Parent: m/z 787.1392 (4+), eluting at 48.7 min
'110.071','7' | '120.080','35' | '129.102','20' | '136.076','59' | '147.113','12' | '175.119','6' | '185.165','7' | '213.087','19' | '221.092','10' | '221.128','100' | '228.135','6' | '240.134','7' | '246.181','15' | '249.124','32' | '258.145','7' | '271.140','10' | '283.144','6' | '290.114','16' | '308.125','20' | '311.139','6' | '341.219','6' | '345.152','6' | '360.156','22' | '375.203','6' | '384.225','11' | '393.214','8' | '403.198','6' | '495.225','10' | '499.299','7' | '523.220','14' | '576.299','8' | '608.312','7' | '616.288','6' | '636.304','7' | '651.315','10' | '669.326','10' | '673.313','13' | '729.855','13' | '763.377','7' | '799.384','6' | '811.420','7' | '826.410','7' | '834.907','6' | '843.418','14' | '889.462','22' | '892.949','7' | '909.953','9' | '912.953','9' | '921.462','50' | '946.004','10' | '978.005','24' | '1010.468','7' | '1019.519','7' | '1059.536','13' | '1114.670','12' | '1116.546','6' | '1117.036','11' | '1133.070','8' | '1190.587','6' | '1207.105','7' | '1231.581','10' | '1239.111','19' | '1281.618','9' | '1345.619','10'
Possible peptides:
- TFYGSLPDFYIGVNLLNGGKEM(+15.99)HSQDVK [high, 99%]
Chemical formula: C142H213N35O44S; Mass error: +1.6 ppm; Neutral mass: 3144.528 Da
Identified fragments: {"221.128": "a2", "136.076": "immonium Y", "921.462": "y17++", "120.080": "immonium F", "249.124": "b2", "978.005": "y18++", "360.156": "int(PDF)", "889.462": "y17-CH4SO++", "308.125": "int(YGS)", "129.102": "y1-H2O", "213.087": "int(PD)", "1239.111": "y22++", "290.114": "int(YGS-H2O)", "246.181": "y2", "843.418": "y15++", "523.220": "int(PDFY)", "1059.536": "y19++", "729.855": "y13++", "673.313": "y12++", "147.113": "y1", "384.225": "int(IGVN)", "221.092": "int(YG)", "1231.581": "y11", "651.315": "b6-H2O", "669.326": "b6", "495.225": "y8++", "271.140": "int(GVN)", "1345.619": "y12", "946.004": "y18-CH4SO++", "1281.618": "y12-CH4SO", "912.953": "y17-NH3++", "1133.070": "y20++", "576.299": "y5", "110.071": "immonium H", "1010.468": "b9-H2O", "1207.105": "y22-CH4SO++", "892.949": "y16++", "636.304": "int(PDFYI)", "240.134": "int(KE-H2O)", "811.420": "y15-CH4SO++", "826.410": "y22+++", "258.145": "int(KE)", "311.139": "int(FY)", "1190.587": "y21++", "228.135": "int(NL)", "283.144": "int(FY-CO)", "834.907": "y15-NH3++", "341.219": "int(NLL)", "616.288": "y11++"}

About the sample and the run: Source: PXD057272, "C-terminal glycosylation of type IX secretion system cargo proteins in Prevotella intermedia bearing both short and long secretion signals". organism=Prevotella intermedia ATCC 25611 = DSM 20706. The study characterises C-terminal glycosylation and signal cleavage of type IX secretion system cargo proteins in Prevotella intermedia, which carry short or long C-terminal signal domains. Membrane and outer membrane vesicle fractions were partially deglycosylated, separated by SDS-PAGE into gel segments and analysed by LC-MS/MS; culture fluid proteins below 10 kDa were analysed to locate cleavage sites. Anaerobic culture 24 h; membrane, vesicle and culture fluid fractions; partial TFMS deglycosylation; SDS-PAGE into 12 gel segments, in-gel trypsin digestion; nanoLC-MS/MS on Orbitrap Fusion Lumos with FAIMS (-25/-45 V), HCD and targeted CID. Sample details: strain: ATCC 25611; medium: brain-heart infusion and tryptic soy broth with hemin, vitamin K and cysteine; time: 24 h growth. The protein sample was treated with trypsin for digestion. Acquisition was done on Orbitrap Fusion Lumos.